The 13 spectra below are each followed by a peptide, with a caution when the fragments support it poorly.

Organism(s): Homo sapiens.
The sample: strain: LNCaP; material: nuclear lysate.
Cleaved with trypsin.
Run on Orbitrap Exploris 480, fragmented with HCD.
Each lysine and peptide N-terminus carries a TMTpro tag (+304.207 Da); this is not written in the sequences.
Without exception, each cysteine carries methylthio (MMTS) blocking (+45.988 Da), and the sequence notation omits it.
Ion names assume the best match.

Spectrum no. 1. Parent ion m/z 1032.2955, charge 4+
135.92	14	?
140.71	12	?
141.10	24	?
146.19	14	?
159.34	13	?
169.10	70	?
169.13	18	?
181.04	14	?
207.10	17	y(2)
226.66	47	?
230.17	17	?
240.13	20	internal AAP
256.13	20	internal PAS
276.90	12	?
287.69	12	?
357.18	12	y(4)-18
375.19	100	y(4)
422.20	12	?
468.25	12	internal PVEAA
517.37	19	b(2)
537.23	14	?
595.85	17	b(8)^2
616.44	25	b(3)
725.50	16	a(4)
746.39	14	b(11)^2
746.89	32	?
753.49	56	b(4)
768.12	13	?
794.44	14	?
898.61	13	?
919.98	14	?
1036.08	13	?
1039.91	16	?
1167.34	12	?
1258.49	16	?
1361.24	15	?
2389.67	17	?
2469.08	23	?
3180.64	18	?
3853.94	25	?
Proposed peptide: VLVHPPQDGEDEPTLVQKEPVEAAPAAEPVPAST - weak

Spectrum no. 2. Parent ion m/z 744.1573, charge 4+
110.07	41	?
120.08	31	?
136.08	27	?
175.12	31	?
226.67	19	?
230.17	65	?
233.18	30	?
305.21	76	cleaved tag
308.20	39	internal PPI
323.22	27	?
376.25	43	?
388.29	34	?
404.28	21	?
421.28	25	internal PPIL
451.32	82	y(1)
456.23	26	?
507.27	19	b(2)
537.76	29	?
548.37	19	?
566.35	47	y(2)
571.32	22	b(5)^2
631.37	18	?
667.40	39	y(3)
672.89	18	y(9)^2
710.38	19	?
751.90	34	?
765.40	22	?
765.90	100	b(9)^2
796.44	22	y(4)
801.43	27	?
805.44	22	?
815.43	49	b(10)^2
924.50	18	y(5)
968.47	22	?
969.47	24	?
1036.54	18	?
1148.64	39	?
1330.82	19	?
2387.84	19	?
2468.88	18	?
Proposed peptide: SDSDKSSSQVPPILQETDK - very strong
PTMs: only the fixed ones; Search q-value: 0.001; Residues whose order the peaks leave open: S1-D2, S3-K5, S6-Q9, P11-L14

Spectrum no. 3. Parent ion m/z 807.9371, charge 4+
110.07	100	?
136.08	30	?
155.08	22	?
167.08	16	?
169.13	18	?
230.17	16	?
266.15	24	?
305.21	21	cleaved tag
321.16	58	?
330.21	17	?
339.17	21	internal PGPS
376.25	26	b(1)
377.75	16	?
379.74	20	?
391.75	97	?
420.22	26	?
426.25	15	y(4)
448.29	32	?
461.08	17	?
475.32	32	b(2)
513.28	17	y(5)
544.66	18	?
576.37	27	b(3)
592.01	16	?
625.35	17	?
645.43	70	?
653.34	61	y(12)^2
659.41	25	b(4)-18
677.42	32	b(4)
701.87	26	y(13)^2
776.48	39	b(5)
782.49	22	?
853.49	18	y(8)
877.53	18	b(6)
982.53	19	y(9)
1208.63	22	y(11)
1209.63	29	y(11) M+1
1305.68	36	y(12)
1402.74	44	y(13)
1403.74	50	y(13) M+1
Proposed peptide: AVTTVTQSTPVPGPSVPPPEELQVSPGPR - strong
PTMs: only the fixed ones; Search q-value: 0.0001; Residues whose order the peaks leave open: Q7-V16, P19-E20, L22-V24, P26-R29

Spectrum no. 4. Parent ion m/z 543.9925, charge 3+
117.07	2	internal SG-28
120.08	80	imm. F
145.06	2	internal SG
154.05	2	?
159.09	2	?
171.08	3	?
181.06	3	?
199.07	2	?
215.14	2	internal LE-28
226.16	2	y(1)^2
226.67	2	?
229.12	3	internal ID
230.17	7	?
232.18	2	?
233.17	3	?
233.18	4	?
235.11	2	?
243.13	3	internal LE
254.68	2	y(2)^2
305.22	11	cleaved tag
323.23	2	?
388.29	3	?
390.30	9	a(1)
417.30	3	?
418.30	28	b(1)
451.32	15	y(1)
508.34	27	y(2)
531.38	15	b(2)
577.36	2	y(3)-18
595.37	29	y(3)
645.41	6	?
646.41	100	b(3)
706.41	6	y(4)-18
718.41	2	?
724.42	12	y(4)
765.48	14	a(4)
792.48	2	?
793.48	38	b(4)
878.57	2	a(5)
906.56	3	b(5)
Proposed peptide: LIDFLESGK - very strong
PTMs: only the fixed ones; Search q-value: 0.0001; Residues whose order the peaks leave open: none

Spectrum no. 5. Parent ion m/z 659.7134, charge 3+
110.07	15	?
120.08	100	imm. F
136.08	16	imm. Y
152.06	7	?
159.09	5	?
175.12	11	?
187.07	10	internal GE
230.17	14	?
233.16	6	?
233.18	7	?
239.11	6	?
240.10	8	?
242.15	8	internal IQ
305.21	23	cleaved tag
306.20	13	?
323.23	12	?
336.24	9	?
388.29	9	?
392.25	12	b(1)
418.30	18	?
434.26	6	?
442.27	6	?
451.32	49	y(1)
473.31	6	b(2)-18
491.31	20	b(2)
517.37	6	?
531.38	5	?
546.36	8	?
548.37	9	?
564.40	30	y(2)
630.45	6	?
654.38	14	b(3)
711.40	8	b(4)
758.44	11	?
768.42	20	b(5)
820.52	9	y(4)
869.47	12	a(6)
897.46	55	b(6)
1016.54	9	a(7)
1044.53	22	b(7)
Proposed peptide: SVYGGEFIQQLK - very strong
PTMs: only the fixed ones; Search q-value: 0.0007; Residues whose order the peaks leave open: none

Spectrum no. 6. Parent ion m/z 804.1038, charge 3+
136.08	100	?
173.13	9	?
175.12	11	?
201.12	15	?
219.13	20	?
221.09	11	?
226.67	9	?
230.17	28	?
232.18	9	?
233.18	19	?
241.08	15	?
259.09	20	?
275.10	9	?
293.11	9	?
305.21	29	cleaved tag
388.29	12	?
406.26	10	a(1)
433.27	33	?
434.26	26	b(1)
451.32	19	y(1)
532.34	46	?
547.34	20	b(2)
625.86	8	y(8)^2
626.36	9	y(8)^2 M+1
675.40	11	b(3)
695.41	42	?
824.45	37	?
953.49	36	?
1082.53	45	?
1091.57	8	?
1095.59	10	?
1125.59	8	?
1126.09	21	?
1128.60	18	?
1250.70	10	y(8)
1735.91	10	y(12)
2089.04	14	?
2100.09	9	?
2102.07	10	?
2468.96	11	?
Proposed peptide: ELQELQDSLNAEREK - strong
PTMs: only the fixed ones; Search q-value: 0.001; Residues whose order the peaks leave open: E4-D7, S8-E14

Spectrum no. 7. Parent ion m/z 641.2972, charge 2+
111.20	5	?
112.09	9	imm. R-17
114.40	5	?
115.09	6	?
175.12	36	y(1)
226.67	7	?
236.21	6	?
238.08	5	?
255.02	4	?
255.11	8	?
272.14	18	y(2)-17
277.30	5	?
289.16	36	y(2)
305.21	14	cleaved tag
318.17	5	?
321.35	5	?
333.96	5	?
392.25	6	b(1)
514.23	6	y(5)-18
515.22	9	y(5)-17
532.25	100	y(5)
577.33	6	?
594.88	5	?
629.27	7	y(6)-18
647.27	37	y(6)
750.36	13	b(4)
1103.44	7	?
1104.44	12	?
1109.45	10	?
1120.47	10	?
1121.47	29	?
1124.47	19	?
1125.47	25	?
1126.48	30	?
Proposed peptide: SQDDGGENR - very strong
PTMs: only the fixed ones; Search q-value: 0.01; Residues whose order the peaks leave open: Q2-D3, G5-E7

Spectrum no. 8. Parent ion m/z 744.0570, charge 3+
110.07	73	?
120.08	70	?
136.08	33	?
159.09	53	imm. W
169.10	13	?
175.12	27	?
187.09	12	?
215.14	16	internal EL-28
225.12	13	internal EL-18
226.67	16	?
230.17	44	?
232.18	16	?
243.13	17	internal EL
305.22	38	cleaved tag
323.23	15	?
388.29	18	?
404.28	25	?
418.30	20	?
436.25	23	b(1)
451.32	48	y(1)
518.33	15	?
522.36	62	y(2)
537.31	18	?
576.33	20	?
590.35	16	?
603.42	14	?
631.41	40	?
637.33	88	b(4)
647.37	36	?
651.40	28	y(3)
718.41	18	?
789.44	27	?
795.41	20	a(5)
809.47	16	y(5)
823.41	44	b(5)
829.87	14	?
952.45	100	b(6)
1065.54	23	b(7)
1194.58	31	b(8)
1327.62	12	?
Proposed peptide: MSGGWELELNGTEAK - very strong
PTMs: only the fixed ones; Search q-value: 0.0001; Residues whose order the peaks leave open: S2-G4, L9-N10, G11-T12

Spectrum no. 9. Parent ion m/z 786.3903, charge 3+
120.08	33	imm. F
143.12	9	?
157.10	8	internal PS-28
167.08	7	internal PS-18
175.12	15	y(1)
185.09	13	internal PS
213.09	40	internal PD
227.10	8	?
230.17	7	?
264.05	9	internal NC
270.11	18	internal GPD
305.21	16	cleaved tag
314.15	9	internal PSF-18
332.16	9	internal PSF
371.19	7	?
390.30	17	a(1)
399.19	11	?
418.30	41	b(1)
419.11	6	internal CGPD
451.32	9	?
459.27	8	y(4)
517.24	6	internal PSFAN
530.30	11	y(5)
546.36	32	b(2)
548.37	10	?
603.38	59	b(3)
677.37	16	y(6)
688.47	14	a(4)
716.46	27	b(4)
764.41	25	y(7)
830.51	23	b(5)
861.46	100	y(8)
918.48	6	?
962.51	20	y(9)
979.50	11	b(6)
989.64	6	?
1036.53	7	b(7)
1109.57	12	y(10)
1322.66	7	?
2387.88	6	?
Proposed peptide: LQGINCGPDFTPSFANLGR - very strong
PTMs: only the fixed ones; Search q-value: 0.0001; Residues whose order the peaks leave open: P8-D9, N16-G18

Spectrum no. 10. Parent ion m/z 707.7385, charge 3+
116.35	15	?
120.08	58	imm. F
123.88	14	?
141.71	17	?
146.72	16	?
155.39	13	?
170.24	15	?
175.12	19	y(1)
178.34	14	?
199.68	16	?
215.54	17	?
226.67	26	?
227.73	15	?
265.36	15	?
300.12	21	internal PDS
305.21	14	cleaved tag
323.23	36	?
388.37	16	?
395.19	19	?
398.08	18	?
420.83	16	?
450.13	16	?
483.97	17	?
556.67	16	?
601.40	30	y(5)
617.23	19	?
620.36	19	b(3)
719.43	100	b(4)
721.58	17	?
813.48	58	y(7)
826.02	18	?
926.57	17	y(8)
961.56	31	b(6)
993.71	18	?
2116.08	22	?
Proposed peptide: LDSVIEFSIPDSLLIR - strong
PTMs: only the fixed ones; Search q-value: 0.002; Residues whose order the peaks leave open: L1-S3, I5-E6, F7-S8, P10-D11, S12-I15

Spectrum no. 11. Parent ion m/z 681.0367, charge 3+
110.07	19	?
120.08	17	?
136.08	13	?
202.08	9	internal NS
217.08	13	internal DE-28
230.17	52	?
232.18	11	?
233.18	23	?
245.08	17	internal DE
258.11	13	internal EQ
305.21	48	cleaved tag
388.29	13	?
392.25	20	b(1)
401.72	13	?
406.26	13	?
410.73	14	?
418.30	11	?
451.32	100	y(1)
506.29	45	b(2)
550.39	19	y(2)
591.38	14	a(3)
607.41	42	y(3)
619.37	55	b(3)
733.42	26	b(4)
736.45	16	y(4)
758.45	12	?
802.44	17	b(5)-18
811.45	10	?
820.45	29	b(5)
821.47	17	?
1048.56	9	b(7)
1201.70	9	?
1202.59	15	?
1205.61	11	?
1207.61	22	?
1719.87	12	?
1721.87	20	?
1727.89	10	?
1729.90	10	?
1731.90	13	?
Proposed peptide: SNLNSLDEQEGVK - very strong
PTMs: only the fixed ones; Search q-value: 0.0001; Residues whose order the peaks leave open: L6-D7, E8-Q9

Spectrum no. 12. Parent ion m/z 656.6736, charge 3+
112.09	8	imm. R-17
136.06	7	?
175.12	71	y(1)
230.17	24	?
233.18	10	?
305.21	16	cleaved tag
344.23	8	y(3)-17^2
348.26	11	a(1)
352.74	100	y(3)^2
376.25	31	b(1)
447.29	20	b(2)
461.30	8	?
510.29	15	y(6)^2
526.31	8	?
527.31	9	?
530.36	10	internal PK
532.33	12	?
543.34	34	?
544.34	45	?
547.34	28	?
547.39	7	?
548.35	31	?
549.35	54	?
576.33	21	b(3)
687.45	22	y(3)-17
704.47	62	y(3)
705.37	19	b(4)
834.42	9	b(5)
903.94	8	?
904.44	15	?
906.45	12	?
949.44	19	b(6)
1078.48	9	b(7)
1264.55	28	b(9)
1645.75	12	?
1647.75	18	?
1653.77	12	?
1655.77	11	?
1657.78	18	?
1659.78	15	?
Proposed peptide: AAEEEDEADPKR - very strong
PTMs: only the fixed ones; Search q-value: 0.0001; Residues whose order the peaks leave open: A8-D9, P10-K11

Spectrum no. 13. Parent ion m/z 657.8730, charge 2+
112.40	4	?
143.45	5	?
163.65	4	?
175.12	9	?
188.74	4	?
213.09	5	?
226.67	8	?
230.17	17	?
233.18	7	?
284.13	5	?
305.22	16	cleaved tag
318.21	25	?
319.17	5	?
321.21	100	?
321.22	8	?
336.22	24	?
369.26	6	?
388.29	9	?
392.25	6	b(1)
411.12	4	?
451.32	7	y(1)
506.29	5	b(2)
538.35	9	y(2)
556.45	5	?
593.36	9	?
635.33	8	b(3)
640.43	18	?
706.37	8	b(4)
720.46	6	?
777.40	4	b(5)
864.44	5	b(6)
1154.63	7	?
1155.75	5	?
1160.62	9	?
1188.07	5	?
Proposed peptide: SNEAASK - strong
PTMs: only the fixed ones; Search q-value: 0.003; Residues whose order the peaks leave open: none